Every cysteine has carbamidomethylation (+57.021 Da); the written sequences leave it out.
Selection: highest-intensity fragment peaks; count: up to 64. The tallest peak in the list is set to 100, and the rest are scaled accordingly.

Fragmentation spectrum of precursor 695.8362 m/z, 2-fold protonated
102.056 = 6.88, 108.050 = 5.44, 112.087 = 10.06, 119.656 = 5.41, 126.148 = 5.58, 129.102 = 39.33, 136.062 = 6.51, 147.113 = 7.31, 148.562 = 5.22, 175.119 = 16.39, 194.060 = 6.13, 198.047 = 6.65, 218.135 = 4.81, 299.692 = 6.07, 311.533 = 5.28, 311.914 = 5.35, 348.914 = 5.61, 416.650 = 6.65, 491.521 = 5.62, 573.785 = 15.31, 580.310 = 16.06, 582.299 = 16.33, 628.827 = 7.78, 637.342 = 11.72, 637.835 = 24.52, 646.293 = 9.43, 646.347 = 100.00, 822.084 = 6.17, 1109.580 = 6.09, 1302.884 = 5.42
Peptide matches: no peptide assigned
Neutral mass: 1389.658 Da

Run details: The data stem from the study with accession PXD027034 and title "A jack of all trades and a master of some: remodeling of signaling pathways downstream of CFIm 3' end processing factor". Sample: Homo sapiens. Sample conditions: material: cultured cells (cell line). The experiment used Q Exactive HF as its mass spectrometer.